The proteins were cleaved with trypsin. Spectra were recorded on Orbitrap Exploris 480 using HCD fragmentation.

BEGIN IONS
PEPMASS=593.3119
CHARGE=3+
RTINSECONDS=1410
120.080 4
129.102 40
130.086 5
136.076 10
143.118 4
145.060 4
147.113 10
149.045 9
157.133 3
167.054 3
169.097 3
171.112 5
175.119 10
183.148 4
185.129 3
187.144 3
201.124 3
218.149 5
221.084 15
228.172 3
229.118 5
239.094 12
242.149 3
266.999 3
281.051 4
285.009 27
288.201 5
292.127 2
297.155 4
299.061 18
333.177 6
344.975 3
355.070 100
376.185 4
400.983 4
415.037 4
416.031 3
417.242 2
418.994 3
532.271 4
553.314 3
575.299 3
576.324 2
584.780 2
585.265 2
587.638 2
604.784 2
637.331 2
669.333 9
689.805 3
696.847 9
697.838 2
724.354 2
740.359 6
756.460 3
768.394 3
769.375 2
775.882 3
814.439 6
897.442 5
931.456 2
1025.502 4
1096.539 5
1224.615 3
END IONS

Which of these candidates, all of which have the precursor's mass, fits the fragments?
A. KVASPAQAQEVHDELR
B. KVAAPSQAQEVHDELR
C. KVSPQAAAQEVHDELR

A, KVASPAQAQEVHDELR. Count of matched b and y ions: 15 for A, 13 for B and 11 for C.

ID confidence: 0.99
Fragment ions: 175.119: y_1, 288.201: y_2, 417.242: y_3, 532.271: y_4, 669.333: y_5, 768.394: y_6, 897.442: y_7, 1025.502: y_8, 1096.539: y_9, 1224.615: y_10, 696.847: y_12 2+, 740.359: y_13 2+, 775.882: y_14 2+, 228.172: b_2, 242.149: b_5 2+, 376.185: y_6-NH3 2+, 587.638: p-NH3 3+